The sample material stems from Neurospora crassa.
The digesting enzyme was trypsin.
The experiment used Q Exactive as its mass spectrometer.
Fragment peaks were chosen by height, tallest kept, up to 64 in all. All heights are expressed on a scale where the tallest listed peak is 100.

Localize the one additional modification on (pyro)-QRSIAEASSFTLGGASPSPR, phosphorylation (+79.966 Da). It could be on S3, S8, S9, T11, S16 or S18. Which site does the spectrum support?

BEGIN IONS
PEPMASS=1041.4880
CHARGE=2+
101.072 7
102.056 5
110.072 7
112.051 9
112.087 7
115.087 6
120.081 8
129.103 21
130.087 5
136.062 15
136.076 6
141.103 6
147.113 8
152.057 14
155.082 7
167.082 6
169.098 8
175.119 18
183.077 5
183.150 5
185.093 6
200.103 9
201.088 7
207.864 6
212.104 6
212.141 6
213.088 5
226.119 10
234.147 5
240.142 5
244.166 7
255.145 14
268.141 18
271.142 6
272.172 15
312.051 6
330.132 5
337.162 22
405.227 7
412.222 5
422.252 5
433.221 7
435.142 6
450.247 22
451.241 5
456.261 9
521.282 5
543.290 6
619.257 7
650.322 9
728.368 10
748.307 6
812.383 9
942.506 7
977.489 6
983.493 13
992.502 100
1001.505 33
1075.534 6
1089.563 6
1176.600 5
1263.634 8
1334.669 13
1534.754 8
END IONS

The site that agrees with y13 at 1263.634, y14 at 1334.669 and y16 at 1534.754 is S3 and not S8. S3 fits y13 at 1263.634, y14 at 1334.669 and y16 at 1534.754; the alternative, S9, fails to. ion(s): y13 at 1263.634, y14 at 1334.669 and y16 at 1534.754 | fits: S3 | does not fit: T11. Position of the modification: S3. Written out: (pyro)-QRS(ph)IAEASSFTLGGASPSPR.

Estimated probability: 99%
Interpreted peaks: y1 = 175.119, y2 = 272.172, y4 = 456.261, y5 = 543.290, y8 = 728.368, y10 = 942.506, y11 = 1089.563, y12 = 1176.600, y13 = 1263.634, y14 = 1334.669, y16 = 1534.754, b2 = 268.141, b3 = 435.142, b5 = 619.257, b6 = 748.307, y2-NH3 = 255.145, b3-H3PO4 = 337.162, b4-H3PO4 = 450.247, b5-H3PO4 = 521.282, b6-H3PO4 = 650.322, a2 = 240.142, p-H3PO4++ = 992.502, internal SP-H2O = 167.082, internal AE-H2O = 183.077, internal SP = 185.093, internal AE = 201.088, immonium Q = 101.072, immonium E = 102.056, immonium R-NH3 = 112.087, immonium F = 120.081